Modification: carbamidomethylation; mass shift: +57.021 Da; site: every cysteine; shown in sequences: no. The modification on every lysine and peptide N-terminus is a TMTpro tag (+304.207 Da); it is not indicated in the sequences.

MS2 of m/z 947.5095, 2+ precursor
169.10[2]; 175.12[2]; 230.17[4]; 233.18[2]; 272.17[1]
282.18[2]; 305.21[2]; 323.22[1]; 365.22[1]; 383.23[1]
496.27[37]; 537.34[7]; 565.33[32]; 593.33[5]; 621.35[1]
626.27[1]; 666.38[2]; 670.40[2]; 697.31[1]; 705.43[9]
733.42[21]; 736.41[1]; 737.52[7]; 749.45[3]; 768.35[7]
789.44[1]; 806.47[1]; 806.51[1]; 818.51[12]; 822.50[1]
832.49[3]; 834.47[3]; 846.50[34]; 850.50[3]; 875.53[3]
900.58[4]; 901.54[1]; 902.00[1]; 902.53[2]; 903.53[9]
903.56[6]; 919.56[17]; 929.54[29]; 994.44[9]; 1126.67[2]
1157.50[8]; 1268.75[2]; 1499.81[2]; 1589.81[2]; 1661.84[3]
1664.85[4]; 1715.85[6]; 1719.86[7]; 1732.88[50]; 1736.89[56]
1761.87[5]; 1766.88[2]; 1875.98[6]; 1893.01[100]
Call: KYPEAAACYGR (probable)
Mods: only the fixed ones
Monoisotopic mass: 1893.0064 Da
Error: -1.0 ppm
Explained intensity: 9%
Bonds covered: 8 of 10
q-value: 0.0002
Protein match: E3 ubiquitin-protein ligase CHIP (Stub1, A6HD62)
Location: 42-52
Organism: Rattus norvegicus
Measured neutral mass: 1893.004 Da
Residues whose order the peaks leave open: P3-E4, Y9-G10
Peak annotations: 175.12: y1, 305.21: cleaved tag, 626.27: y5, 670.40: b7^2, 697.31: y6, 737.52: b1, 768.35: y7, 900.58: b2, 994.44: y9, 1126.67: b4, 1157.50: y10, 1268.75: b6, 1499.81: b8

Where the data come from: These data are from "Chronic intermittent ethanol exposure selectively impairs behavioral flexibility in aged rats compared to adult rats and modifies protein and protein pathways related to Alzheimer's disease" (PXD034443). The sample is from Rattus norvegicus. Proteolysis was carried out with trypsin. For these measurements the instrument was Q Exactive HF.